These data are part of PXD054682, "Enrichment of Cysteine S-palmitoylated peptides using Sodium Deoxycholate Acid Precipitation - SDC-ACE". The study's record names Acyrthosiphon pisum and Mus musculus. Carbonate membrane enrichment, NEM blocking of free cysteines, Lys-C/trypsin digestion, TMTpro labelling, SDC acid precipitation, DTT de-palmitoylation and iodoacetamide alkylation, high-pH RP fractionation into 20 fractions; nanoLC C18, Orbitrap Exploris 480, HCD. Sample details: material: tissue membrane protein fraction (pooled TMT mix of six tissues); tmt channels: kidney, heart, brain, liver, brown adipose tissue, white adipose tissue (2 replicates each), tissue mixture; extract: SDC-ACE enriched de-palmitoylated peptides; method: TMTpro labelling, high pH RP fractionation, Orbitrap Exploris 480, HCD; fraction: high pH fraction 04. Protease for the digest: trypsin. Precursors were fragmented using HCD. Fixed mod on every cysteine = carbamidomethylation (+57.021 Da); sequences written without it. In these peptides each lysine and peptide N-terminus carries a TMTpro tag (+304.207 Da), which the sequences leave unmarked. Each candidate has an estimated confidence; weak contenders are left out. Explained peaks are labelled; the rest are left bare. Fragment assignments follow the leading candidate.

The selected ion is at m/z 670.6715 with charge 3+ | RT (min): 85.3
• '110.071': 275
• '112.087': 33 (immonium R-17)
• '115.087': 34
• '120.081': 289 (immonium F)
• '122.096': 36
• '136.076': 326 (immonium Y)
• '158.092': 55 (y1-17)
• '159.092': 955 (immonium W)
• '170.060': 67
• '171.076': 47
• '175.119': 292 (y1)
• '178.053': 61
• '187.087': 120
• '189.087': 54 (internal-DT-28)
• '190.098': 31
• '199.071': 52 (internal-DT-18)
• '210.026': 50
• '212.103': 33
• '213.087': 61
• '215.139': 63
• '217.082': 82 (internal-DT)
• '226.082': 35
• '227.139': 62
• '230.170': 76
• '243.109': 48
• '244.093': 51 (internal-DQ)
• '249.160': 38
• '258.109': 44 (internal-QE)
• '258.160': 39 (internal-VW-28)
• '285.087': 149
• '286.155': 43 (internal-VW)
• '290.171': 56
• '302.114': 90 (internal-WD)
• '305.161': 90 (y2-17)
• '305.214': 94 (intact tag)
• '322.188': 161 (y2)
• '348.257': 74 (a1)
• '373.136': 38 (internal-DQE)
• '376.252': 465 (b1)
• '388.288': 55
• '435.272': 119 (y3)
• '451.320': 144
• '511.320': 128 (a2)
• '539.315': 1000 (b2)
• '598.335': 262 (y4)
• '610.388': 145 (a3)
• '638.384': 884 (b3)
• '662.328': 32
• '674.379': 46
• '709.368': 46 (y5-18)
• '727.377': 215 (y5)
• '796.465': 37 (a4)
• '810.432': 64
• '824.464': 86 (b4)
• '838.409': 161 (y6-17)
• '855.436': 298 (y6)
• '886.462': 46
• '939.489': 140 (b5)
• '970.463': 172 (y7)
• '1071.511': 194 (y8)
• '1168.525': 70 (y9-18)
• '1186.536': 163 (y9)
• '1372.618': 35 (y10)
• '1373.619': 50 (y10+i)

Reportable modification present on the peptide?
Negative.

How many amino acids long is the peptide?
13 residues in total.

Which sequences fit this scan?
AYVWDTDQEYLFR
Confidence in the match: 0.99
Also possible: none